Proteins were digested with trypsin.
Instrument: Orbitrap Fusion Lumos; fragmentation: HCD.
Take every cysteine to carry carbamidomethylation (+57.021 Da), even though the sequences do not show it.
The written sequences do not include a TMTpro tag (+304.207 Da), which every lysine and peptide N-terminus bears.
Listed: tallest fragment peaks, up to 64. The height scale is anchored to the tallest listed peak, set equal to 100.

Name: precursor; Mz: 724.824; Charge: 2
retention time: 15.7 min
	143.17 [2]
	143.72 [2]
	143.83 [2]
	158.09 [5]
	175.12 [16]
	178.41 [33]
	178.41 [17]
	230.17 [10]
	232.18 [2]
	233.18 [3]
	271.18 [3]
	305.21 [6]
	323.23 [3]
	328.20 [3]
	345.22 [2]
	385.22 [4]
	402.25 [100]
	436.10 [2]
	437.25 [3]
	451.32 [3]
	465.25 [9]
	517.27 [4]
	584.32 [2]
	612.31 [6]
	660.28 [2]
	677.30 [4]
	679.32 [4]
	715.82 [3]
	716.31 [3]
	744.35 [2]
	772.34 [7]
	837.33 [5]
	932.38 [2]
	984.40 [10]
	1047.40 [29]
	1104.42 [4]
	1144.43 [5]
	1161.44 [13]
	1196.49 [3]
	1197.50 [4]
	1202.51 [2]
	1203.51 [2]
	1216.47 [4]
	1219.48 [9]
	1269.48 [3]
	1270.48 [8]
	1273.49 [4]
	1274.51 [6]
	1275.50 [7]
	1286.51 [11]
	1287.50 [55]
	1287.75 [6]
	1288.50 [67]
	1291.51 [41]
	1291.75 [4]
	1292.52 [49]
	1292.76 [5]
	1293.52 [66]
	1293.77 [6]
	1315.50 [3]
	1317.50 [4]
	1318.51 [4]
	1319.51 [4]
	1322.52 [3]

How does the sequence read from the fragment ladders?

Charge 2+ and m/z 724.824 put the neutral mass of the precursor at 1447.633 Da.

Stepping through the y ions from the C-terminus, beginning from water plus a proton (19.018):
y1 175.12: +156.10 = R
y3 345.22: +170.10 = a gap (could be A + V, or G + L/I, in either order)
y4 402.25: +57.03 = G
y5 517.27: +115.02 = D
y6 677.30: +160.03 = C(+57.02)
y7 837.33: +160.03 = C(+57.02)
y8 984.40: +147.07 = F
Whole peptide (MH+) minus the last y ion: 464.24 = C(+57.02) with the terminal +304.21

b series (read from the N-terminus; start 1.007, a proton):
b1 465.25: +464.24 = C(+57.02) with the terminal +304.21
b2 612.31: +147.06 = F
b3 772.34: +160.03 = C(+57.02)
b4 932.38: +160.04 = C(+57.02)
b5 1047.40: +115.02 = D
b6 1104.42: +57.02 = G
b7 1161.44: +57.02 = G
Going from the last b ion to the whole peptide (MH+ minus water): 269.19 = a gap (could be L/I + R, in either order)

b 1161.44 plus y 175.12 differs from the neutral mass plus two protons by 113.09 = L/I

The peptide in the match is CFCCDGGLR, at 1447.633 Da by calculation. Caveat: nothing in these steps tells L from I.

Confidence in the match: confident
Peaks accounted for: 158.09 y1-NH3, 175.12 y1, 271.18 y2-NH3, 305.21 tag ion, 328.20 y3-NH3, 345.22 y3, 385.22 y4-NH3, 402.25 y4, 436.10 int. CCD, 437.25 a1, 465.25 b1, 517.27 y5, 584.32 a2, 612.31 b2, 660.28 y6-NH3, 677.30 y6, 715.82 p-H2O++, 716.31 p-NH3++, 744.35 a3, 772.34 b3, 837.33 y7, 932.38 b4, 984.40 y8, 1047.40 b5, 1104.42 b6, 1161.44 b7